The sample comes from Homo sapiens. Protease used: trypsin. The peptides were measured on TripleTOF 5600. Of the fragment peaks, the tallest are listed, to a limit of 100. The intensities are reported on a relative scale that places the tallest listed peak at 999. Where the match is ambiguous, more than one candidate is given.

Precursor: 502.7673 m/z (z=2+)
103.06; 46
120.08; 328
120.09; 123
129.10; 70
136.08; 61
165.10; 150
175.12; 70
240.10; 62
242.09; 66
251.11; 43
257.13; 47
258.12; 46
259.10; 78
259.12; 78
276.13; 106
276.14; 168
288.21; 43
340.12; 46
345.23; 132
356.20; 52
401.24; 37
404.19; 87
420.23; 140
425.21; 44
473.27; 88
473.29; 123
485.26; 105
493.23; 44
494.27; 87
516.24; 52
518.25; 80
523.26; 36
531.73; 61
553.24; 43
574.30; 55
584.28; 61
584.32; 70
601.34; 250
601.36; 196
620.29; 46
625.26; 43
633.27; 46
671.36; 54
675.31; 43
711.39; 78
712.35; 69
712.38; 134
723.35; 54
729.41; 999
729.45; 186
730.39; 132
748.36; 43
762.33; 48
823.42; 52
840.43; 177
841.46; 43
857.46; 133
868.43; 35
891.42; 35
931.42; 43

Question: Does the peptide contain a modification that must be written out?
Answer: No modifications to list.

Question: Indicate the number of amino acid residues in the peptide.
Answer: It has 8 residues.

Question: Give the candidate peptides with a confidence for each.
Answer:
1. FQQQQGLR | 99%

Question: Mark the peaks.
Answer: y1 (175.12), y3 (345.23), y4 (473.29), y5 (601.34), y6 (729.41), y7 (857.46), b3 (404.19), y5-NH3 (584.32), y6-NH3 (712.38), y7-NH3 (840.43), imm F (120.08)

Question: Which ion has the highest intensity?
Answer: m/z 729.41 is identified as y6, representing the last 6 residues (QQQGLR), charge 1+.

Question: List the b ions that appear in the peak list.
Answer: b3.

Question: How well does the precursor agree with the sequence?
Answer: The computed m/z is 502.7672; the error is therefore +0.1 ppm.

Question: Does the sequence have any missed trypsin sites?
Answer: No site was missed.